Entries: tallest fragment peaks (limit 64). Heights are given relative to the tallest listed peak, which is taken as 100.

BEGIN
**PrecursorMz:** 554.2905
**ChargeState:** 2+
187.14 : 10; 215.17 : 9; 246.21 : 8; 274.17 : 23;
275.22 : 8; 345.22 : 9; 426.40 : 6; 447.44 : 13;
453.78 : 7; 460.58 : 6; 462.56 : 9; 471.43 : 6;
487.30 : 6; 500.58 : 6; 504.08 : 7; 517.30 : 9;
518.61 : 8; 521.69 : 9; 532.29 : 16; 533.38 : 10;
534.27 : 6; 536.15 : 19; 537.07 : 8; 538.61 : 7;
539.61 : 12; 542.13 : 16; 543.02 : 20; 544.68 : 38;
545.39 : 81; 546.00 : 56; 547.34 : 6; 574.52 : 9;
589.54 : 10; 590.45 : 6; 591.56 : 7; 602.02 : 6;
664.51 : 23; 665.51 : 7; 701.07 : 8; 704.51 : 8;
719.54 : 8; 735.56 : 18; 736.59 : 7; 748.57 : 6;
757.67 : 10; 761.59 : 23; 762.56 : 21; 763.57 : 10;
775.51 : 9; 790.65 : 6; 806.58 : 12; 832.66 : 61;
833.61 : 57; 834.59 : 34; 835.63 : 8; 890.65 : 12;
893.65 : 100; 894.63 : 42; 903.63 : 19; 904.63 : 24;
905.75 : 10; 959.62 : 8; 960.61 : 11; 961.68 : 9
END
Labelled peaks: b_2 215.17, b_5-H2O 426.40, y_9++ 447.44, y_10++ 504.08, precursor-H2O++ 545.39, y_6 664.51, y_6 13C 665.51, b_7 704.51, y_7 735.56, y_7 13C 736.59, b_8 775.51, y_8 806.58, b_9 890.65, y_9 893.65, y_9 13C 894.63
Proposed sequence: TLSAALM[Oxidation]ADAK
P(correct): 99%
Competing matches: none found
Theoretical neutral mass: 1106.5642 Da
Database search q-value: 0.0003
Precursor neutral mass: 1106.566 Da

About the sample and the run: The origin of the sample is Selaginella moellendorffii. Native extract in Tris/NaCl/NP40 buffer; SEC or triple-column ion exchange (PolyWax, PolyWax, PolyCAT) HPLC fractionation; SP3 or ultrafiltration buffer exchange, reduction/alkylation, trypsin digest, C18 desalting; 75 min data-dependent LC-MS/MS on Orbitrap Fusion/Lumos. Sample details: run type: fraction series; material: green tissue; extract: native protein extract, size exclusion chromatography; fraction: SEC fraction 26. The digest was prepared with trypsin. Instrument for these spectra: Orbitrap Fusion Lumos. Fragments were measured at unit resolution, so match them within 0.5 m/z.